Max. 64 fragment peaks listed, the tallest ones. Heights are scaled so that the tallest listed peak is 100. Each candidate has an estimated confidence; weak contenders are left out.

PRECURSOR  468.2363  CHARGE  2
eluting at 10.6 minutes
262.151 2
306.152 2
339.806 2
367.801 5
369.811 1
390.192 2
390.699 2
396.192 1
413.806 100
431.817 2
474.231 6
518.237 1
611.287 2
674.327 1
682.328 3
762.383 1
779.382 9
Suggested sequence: [Carbamidomethyl]-VPAHPDSR - fairly high, 85%; alternatively anything else - very low, 15%
Mods: carbamidomethylation on the N-terminus
Elemental formula: C39H62N14O13
Calculated monoisotopic mass: 934.4621 Da
Cleavages seen: 5 of 7
Measured neutral mass: 934.458 Da
Fragment annotation: 262.15 (y2); 474.23 (y4); 611.29 (y5); 306.15 (y5++); 682.33 (y6); 779.38 (y7); 390.19 (y7++); 674.33 (b6)

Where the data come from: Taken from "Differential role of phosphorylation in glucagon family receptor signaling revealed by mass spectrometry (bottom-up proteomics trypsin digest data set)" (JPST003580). Source organism: Homo sapiens. Experimental condition: strain: FreeStyle 293-F; material: cells; treatment: GIP (1-42); dose: 1 µM; time: 10 min. The protease here was trypsin.